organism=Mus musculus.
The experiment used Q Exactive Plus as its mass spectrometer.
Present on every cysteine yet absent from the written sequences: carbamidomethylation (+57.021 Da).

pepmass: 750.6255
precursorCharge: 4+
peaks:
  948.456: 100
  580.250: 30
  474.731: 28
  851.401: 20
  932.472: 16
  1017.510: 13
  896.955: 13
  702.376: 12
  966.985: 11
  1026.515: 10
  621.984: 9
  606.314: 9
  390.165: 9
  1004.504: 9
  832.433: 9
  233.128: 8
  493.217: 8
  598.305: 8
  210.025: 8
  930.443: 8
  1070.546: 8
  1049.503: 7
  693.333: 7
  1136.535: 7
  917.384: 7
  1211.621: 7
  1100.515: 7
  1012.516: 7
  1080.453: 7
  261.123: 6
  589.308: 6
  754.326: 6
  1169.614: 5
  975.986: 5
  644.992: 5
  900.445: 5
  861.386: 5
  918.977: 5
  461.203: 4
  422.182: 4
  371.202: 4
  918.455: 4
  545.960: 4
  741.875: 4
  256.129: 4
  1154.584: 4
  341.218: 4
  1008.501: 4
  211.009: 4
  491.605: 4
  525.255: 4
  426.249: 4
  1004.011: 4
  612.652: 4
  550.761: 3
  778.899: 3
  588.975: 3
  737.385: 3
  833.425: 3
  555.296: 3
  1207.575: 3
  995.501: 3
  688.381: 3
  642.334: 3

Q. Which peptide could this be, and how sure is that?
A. RVDRDILKEMFPYEASTPTGISASCR
Chance of being right: 0.99

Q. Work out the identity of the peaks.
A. PY-CO internal = 233.128, PTG internal = 256.129, PY internal = 261.123, b(3)+ = 371.202, PYE internal = 390.165, y(3)+ = 422.182, PYEA internal = 461.203, y(9)++ = 474.731, y(4)+ = 493.217, y(10)++ = 525.255, b(13)+++ = 555.296, y(5)+ = 580.250, b(14)+++ = 598.305, b(15)+++ = 621.984, b(5)+ = 642.334, y(6)+ = 693.333, b(11)++ = 702.376, b(13)++ = 832.433, y(8)+ = 851.401, b(14)++ = 896.955, y(9)-H2O+ = 930.443, b(15)++ = 932.472, y(9)+ = 948.456, b(16)-H2O++ = 966.985, b(16)++ = 975.986, b(17)-H2O++ = 1017.510, b(17)++ = 1026.515, y(10)+ = 1049.503, y(11)+ = 1136.535, y(12)+ = 1207.575

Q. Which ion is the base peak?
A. m/z 948.456: y(9)+, the last 9 residues (PTGISASCR), charge 1+.

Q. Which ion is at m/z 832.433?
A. m/z 832.433, ion b(13)++, the first 13 residues (RVDRDILKEMFPY), charge 2+.

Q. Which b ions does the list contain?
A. b3, b5, b11, b13, b14, b15, b16 and b17.